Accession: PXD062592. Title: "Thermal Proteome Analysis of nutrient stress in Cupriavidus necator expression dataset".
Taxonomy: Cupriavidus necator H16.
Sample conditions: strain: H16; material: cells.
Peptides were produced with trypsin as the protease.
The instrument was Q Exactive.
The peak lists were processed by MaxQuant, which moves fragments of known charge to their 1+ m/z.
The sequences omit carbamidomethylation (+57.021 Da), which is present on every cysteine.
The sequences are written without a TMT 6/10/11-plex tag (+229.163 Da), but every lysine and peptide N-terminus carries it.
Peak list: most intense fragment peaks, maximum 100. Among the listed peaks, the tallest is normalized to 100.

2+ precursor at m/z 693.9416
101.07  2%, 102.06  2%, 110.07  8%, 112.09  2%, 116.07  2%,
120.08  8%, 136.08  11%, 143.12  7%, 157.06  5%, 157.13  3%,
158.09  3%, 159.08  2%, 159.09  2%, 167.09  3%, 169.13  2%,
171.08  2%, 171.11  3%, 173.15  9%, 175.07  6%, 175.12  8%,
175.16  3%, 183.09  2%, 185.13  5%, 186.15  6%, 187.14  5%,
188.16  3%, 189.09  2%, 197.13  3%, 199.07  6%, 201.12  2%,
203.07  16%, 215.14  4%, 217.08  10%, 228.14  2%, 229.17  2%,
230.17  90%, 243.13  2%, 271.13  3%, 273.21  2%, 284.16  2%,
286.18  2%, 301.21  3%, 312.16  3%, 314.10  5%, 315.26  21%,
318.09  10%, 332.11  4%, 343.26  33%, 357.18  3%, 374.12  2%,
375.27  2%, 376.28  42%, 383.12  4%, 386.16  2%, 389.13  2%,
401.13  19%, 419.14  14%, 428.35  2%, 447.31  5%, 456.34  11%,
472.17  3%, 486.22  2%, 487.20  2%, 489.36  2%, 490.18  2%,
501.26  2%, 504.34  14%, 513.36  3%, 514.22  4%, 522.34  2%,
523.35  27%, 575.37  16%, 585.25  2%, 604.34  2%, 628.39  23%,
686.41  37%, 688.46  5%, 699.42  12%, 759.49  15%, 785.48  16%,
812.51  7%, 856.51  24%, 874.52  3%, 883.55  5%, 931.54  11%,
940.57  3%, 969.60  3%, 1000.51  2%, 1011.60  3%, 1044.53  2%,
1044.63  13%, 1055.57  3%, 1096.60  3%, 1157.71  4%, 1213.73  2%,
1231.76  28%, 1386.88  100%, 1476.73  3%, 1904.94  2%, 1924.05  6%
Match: IIGDAIAGAK
Estimated probability: 0.99
Calculated monoisotopic mass: 1385.8648 Da | Precursor mass error: +2.8 ppm | Explained intensity: 54% | Cleavages seen: 9 of 9 | Source protein: ABC-type transporter, periplasmic component: HAAT family (livK1, Q0K8G3) | Protein's organism: Cupriavidus necator | Precursor neutral mass: 1385.869 Da
Ions assigned: 230.17: whole tag; 315.26: a1; 343.26: b1; 357.18: internal IGDA; 376.28: y1; 428.35: a2; 447.31: y2; 456.34: b2; 504.34: y3; 513.36: b3; 575.37: y4; 628.39: b4; 688.46: y5; 699.42: b5; 759.49: y6; 812.51: b6; 856.51: y7-18; 874.52: y7; 883.55: b7; 931.54: y8; 940.57: b8; 1011.60: b9; 1044.63: y9; 1386.88: precursor